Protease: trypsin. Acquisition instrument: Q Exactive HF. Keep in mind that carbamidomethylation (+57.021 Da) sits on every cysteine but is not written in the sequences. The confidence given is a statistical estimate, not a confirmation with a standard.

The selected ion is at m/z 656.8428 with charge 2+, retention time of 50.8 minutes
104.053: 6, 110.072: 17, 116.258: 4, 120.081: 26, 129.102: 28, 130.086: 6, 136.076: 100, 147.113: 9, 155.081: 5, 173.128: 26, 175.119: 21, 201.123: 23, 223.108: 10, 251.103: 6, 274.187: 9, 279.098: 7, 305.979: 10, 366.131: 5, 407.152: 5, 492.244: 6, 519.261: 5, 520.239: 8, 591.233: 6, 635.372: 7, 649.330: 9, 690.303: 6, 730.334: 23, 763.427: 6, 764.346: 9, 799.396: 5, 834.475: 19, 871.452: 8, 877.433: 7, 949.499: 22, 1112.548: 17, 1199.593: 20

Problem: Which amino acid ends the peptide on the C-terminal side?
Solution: K (lysine).

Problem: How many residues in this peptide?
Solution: A total of 11 residues.

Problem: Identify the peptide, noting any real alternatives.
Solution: ISYDAQFEVIK
ID confidence: firm, 99%

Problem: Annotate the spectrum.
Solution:
F immonium: 120.08
y1-H2O+: 129.10
y1-NH3+: 130.09
Y immonium: 136.08
y1+: 147.11
a2+: 173.13
b2+: 201.12
internal-SY-CO: 223.11
internal-SY: 251.10
internal-YD: 279.10
internal-SYD: 366.13
y5+: 635.37
y6+: 763.43
y7+: 834.48
y8+: 949.50
y9+: 1112.55
y10+: 1199.59

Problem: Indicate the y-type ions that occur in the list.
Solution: y1, y5, y6, y7, y8, y9 and y10.